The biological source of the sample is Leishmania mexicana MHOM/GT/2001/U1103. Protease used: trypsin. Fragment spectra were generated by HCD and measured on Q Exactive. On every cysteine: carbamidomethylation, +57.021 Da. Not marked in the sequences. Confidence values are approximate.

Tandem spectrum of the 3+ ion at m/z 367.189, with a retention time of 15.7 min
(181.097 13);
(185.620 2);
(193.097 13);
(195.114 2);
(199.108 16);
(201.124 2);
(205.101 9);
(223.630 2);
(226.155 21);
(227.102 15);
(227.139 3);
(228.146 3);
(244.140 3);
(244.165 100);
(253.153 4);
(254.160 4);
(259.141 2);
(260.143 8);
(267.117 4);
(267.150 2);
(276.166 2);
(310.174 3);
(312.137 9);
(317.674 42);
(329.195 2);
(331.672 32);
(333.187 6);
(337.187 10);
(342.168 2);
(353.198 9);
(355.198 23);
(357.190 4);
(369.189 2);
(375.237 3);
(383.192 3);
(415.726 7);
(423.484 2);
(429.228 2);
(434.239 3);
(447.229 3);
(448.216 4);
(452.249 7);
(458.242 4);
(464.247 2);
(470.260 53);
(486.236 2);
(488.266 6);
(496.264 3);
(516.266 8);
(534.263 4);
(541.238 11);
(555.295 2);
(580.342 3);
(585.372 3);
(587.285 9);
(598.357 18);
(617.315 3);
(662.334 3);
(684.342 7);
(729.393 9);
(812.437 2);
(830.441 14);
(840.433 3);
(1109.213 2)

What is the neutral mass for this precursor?
A neutral mass of 1098.545 Da follows from (m/z − 1.00728) × 3.

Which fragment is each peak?
244.165 is y2, 470.260 is y4, 598.357 is y5, 729.393 is y6, 830.441 is y7, 415.726 is y7(2+), 464.247 is y8(2+), 226.155 is y2-H2O, 227.139 is y2-NH3, 355.198 is y3-H2O, 452.249 is y4-H2O, 580.342 is y5-H2O, 812.437 is y7-H2O, 181.097 is internal-PT-H2O, 199.108 is internal-PT, 227.102 is internal-PE, 260.143 is internal-MK, 458.242 is internal-PTMK, 486.236 is internal-MKPE, 555.295 is internal-PTMKP, 684.342 is internal-PTMKPE

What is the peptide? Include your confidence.
* GDPTMKPEPK | 99%

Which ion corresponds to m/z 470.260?
The ion y4 gives the peak at m/z 470.260; it corresponds to the last 4 residues (PEPK), charge 1+.